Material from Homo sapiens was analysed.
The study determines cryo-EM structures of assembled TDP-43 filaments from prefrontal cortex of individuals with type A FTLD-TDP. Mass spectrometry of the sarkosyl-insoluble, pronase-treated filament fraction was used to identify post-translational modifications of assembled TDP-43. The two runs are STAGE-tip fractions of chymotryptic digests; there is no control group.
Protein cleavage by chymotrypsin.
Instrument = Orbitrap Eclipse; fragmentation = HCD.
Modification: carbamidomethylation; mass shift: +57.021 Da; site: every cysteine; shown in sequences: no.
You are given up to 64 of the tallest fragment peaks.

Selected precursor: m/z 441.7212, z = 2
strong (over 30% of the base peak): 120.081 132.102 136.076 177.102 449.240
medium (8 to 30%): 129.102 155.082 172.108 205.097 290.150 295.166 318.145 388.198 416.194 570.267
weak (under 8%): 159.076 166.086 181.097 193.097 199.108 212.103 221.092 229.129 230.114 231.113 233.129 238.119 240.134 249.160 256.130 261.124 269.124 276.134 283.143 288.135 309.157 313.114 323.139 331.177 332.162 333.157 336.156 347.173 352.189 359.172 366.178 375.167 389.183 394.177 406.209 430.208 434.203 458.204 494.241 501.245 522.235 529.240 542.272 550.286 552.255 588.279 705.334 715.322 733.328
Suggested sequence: GFAGTPGYL (confidence 0.99)
Chemical formula: C42H59N9O12
Calculated monoisotopic mass: 881.4283 Da
Error: -0.5 ppm
Bond coverage: 7 of 8
Residues whose order the peaks leave open: G1-F2
Annotated peaks: imm Y 136.076; a2 177.102; y1 132.102; imm F 120.081; y4 449.240; internal PGY 318.145; b2 205.097; internal PG 155.082; b7-H2O 570.267; y2 295.166; b5-H2O 416.194; internal GTP-H2O 238.119; b8-H2O 733.328; internal GY-CO 193.097; internal GY 221.092; b5 434.203; internal AGT-H2O 212.103; b3 276.134; a5 406.209; internal AGT 230.114; b4 333.157; internal GTP 256.130; internal TP-H2O 181.097; b7 588.279; y3 352.189; y5 550.286; internal GT 159.076; internal TP 199.108